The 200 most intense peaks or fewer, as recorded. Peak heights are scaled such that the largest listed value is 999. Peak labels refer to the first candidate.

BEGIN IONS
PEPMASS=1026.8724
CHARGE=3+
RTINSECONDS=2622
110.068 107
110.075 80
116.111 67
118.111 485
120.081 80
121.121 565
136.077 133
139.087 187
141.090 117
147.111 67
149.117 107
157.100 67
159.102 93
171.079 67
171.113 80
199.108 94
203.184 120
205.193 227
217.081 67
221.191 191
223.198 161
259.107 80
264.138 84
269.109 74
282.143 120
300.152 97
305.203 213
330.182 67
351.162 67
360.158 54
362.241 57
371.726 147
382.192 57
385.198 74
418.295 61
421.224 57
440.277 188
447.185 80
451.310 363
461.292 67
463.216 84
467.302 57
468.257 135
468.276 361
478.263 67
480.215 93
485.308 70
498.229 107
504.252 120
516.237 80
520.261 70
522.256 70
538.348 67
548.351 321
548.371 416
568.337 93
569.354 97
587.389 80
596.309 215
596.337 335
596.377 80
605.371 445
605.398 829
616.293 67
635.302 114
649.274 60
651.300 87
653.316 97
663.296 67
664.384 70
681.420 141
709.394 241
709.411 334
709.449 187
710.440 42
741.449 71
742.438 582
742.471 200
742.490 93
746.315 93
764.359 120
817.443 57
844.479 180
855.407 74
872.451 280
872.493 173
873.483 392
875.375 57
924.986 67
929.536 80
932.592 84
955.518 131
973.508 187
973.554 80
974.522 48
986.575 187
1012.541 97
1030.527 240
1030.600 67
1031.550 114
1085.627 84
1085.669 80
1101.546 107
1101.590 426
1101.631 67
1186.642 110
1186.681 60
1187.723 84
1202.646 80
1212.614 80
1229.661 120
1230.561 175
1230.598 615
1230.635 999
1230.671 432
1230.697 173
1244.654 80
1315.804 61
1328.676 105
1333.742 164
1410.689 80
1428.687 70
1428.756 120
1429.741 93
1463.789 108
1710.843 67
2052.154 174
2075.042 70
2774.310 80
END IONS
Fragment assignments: y1 +K[+304.2054] (451.310) | y2 +P (548.371) | y3 +G (605.398) | y4 +H (742.438) | y4^2+ (371.726) | y5 +M (873.483) | y6 +L (986.575) | y7 +V (1085.627) | y8 +T (1186.681) | y9 +F (1333.742) | y14^2+ (924.986) | b1 +[+304.2054]-Y (468.276) | b2 +Q (596.337) | b3 +L (709.411) | b4 +Y (872.493) | b7 +TGA (1101.590) | b8 +E (1230.635) | b10 +PT (1428.756) | y12-NH3^2+ (817.443) | b5-H2O (955.518) | b6-H2O (1012.541) | b8-H2O (1212.614) | b16-H2O (2075.042) | a1 (440.277) | a2 (568.337) | a3 (681.420) | internal-PT-CO (171.113) | internal-PT (199.108) | internal-SE (217.081) | internal-LMH (382.192) | internal-PTTSEF (663.296) | Y immonium (136.077) | reporter (116.111) | reporter (118.111) | reporter (121.121)
Best candidate: [+304.2054]-YQLYTGAEPTTSEFTVLMHGPK[+304.2054] (almost certain)
Modified residues: an iTRAQ 8-plex tag on the N-terminus and an iTRAQ 8-plex tag on K22 | Error: -1.3 ppm | Intensity explained: 43% | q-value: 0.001 | Species: Felis catus | Observed mass: 3077.595 Da | Residues the ladder does not order: T5-A7, P9-T10, T11-E13

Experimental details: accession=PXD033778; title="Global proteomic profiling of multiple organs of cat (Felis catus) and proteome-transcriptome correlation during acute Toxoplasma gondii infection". Sample organism: Felis catus. The sample: time: 7 days post-infection. The protease used was trypsin. MS instrument: TripleTOF 5600.